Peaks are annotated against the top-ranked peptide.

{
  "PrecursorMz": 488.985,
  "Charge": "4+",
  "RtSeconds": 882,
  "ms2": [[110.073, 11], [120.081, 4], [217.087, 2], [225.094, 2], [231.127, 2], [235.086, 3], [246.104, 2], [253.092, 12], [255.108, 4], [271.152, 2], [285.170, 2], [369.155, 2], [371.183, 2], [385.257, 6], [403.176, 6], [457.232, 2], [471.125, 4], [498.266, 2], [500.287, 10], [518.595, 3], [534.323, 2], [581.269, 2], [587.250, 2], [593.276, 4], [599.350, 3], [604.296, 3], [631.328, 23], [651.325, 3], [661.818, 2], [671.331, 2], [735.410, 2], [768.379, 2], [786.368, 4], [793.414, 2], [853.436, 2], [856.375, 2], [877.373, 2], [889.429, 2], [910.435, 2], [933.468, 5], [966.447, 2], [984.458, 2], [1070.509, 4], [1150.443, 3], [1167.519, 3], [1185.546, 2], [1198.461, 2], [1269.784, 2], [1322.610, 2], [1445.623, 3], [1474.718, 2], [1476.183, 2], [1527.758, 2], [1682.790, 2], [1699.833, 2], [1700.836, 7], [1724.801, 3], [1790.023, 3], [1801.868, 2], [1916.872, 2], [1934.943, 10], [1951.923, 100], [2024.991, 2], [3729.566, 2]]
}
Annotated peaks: y3 = 385.257, y4 = 500.287, y5 = 631.328, y6 = 768.379, y8 = 984.458, y13(3+) = 518.595, y14 = 1700.836, b2 = 253.092, b6(2+) = 371.183, b7 = 856.375, b9 = 1070.509, b10 = 1185.546, b10(2+) = 593.276, b11 = 1322.610, b11(2+) = 661.818, b14 = 1724.801, y8-H2O = 966.447, y14-H2O = 1682.790, b2-H2O = 235.086, b10-H2O = 1167.519, b15-H2O(2+) = 910.435, a2 = 225.094, int MDR = 403.176, Imm-H = 110.073, Imm-F = 120.081
Candidates, best first:
  DHFANRDITDHMDRLP [almost certain]
Modified residues: none | Molecular formula: C82H125N27O27S | Matched intensity: 38% | Backbone bonds with an ion: 11 of 15 | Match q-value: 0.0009 | Observed mass: 1951.911 Da

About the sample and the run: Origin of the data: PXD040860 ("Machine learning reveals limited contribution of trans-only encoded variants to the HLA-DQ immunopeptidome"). Organism(s): Homo sapiens. Sample conditions: run type: fraction series; strain: IHW09063; material: HLA-homozygous B lymphoblastoid cells; medium: RPMI with 15% fetal bovine serum and sodium pyruvate; extract: HLA-DQ-bound peptides (SPVL3 antibody affinity eluate); fraction: RP-HPLC fraction 20. Enzyme: none (no digestion step). Instrument: TripleTOF 5600.